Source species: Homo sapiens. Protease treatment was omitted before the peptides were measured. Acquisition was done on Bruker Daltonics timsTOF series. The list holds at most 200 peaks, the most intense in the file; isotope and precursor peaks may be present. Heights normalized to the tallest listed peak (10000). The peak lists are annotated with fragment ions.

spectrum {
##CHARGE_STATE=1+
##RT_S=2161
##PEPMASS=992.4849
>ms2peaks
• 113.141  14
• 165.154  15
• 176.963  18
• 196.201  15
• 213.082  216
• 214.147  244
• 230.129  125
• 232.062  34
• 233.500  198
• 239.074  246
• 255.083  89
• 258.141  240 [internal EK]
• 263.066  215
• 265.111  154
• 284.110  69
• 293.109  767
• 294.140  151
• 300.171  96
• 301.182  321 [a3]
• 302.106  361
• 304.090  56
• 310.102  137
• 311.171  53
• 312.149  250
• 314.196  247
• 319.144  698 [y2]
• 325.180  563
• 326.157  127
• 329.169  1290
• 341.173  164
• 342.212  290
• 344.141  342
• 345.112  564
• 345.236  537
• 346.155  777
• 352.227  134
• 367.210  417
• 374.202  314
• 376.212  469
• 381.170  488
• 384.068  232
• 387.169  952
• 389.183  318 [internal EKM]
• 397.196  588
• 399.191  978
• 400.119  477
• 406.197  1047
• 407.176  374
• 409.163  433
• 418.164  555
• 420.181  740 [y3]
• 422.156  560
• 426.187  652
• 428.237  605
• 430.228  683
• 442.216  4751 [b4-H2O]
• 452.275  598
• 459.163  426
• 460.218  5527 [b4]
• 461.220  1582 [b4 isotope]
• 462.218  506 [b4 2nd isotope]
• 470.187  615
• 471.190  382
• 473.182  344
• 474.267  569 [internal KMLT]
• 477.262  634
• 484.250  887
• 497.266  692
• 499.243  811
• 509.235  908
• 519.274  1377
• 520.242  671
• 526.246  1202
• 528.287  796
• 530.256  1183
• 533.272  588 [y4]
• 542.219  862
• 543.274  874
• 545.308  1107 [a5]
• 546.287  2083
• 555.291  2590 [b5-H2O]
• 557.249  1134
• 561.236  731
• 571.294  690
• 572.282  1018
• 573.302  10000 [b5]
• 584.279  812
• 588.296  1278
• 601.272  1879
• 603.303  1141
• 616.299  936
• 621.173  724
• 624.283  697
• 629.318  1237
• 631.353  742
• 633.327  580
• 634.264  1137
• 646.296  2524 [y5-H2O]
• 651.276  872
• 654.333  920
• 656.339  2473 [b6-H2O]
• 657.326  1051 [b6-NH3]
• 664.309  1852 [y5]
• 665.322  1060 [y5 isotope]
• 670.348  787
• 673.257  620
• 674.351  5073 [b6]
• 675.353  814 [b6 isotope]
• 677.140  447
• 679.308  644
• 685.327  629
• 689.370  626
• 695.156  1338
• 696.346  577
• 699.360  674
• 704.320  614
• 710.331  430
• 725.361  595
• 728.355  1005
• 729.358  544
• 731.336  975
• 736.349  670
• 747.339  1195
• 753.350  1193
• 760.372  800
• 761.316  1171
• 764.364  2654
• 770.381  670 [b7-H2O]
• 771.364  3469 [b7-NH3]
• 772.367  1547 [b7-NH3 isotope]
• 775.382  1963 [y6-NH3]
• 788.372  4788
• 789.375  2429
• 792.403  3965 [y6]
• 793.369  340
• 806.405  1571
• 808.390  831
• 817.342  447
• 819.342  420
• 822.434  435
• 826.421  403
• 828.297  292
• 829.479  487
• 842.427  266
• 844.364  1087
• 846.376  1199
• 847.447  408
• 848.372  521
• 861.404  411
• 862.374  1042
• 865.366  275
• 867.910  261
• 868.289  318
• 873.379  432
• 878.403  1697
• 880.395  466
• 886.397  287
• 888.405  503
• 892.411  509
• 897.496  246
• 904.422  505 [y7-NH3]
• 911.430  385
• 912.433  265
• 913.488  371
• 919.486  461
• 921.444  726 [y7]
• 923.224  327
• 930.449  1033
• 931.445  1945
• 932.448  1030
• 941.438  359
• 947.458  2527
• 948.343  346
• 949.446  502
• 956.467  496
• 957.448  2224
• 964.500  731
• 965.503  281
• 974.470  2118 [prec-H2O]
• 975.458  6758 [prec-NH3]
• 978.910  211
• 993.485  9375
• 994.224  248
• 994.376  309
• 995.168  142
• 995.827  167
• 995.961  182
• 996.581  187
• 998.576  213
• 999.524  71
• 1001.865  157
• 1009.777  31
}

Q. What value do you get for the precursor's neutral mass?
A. 991.478 Da, from (m/z − 1.00728) × 1.

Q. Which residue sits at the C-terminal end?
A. Tryptophan (W)

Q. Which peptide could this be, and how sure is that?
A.
#1 AEKMLTNW (0.99)

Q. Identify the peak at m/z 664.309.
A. Identity of m/z 664.309: y5 - the last 5 residues (MLTNW), charge 1+.

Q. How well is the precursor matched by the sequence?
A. The m/z should be 992.4870 in theory, so the error is -2.1 ppm.

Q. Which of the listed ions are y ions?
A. y2, y3, y4, y5, y6 and y7.